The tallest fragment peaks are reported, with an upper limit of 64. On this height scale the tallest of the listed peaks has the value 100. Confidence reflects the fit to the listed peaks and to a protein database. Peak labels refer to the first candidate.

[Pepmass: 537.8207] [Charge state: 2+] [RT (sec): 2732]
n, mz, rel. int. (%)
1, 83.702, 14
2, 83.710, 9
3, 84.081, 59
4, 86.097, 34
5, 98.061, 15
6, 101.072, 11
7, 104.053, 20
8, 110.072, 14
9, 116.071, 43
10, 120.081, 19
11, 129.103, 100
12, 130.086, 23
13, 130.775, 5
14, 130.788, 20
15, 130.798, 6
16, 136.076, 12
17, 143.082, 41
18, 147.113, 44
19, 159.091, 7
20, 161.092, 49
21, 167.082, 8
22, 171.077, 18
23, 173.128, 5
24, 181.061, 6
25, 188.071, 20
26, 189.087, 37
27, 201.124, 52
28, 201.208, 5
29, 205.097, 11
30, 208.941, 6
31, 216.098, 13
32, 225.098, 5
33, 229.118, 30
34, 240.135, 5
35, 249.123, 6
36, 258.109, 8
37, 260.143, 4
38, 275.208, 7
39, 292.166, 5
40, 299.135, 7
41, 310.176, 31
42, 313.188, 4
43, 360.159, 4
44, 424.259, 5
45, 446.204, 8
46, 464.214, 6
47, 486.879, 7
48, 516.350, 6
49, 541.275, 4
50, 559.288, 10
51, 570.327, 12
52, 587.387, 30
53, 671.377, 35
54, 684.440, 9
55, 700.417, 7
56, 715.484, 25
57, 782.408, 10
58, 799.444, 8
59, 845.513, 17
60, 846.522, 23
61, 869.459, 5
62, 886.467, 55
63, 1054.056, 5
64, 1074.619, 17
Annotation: y1-H2O 129.103, imm(K-NH3) 84.081, a2 201.124, y1 147.113, imm(L/I) 86.097, y5 587.387, b2 229.118, y6 715.484, y1-NH3 130.086, y7 846.522, imm(M) 104.053, imm(Q) 101.072, b5 559.288, y2 275.208, y4 516.350, b5-H2O 541.275, b3 360.159, internal-ALQ 313.188
Top candidate: DLMKALQKK - 0.99
Elemental formula: C47H87N13O13S
Calculated monoisotopic mass: 1073.6267 Da
Precursor error: +0.1 ppm
Matched intensity: 42%
Organism: Homo sapiens
Neutral mass: 1073.627 Da
Order taken from the database: D1-L2, L6-Q7

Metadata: Material from Homo sapiens was analysed. Recorded for this sample: material: leukemic blasts; clinical group: acute myeloid leukemia; extract: MHC class I peptides. The peptides under study were measured in the absence of a protease digestion step. Instrument = Q Exactive HF.